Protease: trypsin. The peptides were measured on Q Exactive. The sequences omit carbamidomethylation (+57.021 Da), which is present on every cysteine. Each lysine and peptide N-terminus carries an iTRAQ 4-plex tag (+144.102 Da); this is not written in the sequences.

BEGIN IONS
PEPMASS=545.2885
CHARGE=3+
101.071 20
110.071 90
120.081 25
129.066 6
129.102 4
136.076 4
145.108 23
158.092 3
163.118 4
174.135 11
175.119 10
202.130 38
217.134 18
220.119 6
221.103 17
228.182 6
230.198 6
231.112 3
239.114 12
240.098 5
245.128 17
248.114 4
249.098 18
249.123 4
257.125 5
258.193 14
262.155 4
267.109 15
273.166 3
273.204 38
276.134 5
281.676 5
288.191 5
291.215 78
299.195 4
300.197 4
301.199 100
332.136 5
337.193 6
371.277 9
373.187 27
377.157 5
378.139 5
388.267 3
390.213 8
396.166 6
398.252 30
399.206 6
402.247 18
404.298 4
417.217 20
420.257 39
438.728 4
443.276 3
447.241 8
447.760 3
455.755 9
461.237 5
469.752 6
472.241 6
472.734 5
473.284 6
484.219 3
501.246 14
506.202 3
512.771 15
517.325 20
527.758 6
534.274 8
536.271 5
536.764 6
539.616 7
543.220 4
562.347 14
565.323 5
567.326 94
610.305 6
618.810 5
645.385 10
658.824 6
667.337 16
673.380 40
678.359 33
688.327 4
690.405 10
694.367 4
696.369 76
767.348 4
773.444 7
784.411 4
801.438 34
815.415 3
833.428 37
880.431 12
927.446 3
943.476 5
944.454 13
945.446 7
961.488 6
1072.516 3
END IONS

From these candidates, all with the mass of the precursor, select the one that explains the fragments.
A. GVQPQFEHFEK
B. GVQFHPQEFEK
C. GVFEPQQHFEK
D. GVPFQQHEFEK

D, which is GVPFQQHEFEK. b and y ion matches: 10 for A, 10 for B, 7 for C and 16 for D.

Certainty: very high, 99%
Fragment ions:
101.07: immonium Q
110.07: immonium H
120.08: immonium F
145.11: intact tag
174.14: a1
202.13: b1
217.13: internal PF-CO
239.11: internal HE-CO
245.13: internal PF
249.10: internal HE-H2O
257.13: internal QQ
267.11: internal HE
273.20: a2
276.13: internal FQ
291.22: y1
301.20: b2
373.19: internal PFQ
398.25: b3
402.25: y2-H2O
417.22: y5++
420.26: y2
461.24: b7-NH3++
469.75: b7++
472.24: y6-H2O++
472.73: y6-NH3++
501.25: internal PFQQ
534.27: b8++
536.27: y7-H2O++
536.76: y7-NH3++
539.62: precursor-NH3+++
543.22: internal HEFE
567.33: y3
618.81: y8++
645.39: a5
658.82: y9-NH3++
667.34: y9++
673.38: b5
678.36: y4-H2O
696.37: y4
767.35: internal PFQQHE
773.44: a6
784.41: b6-NH3
801.44: b6
815.42: y5-H2O
833.43: y5
943.48: y6-H2O
944.45: y6-NH3
961.49: y6
1072.52: y7-NH3